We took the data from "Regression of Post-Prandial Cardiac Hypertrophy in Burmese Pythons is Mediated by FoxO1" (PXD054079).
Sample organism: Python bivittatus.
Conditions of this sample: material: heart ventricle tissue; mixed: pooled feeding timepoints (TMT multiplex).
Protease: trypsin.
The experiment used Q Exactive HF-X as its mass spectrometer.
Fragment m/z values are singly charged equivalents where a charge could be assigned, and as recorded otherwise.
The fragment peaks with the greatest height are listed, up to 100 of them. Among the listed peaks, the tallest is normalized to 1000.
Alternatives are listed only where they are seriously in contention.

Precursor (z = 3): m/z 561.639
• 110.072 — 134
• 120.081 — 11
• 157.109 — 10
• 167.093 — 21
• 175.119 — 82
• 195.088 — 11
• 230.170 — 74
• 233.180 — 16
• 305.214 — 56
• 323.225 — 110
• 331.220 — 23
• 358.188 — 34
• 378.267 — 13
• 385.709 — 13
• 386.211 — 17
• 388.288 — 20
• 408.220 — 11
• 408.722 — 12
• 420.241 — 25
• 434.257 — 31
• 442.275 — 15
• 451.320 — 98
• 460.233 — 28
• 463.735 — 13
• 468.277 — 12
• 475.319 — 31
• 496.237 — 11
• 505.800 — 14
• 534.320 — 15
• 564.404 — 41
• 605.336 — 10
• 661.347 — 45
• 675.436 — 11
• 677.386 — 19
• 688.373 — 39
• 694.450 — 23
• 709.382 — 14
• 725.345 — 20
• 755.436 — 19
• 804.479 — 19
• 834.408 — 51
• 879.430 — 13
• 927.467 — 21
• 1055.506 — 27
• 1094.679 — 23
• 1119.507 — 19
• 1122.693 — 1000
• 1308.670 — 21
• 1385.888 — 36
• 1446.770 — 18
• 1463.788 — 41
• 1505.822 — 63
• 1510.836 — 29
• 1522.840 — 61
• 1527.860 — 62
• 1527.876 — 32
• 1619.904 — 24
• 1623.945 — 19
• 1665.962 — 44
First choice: [+304.2071]-DTM[+15.9949]GHQEIK[+304.2071] - probable, 90%
Elemental formula: C59[13C]14H121N15[15N]4O23S
Calculated monoisotopic mass: 1681.8955 Da
Matched intensity: 18%
Cleavages seen: 4 of 8
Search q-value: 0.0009
Source protein: Xin actin-binding repeat-containing protein 2 (XIRP2, A0A9F2R0K0)
Protein positions: 2766-2774
Residues the ladder does not order: T2-G4, H5-E7
Interpreted peaks:
110.072,H immonium
305.214,tag ion
420.241,b1+
451.320,y1+
564.404,y2+
661.347,b4-CH4SO+
675.436,y3-H2O+
725.345,b4+
804.479,y4-NH3+
1055.506,b7-CH4SO+
1119.507,b7+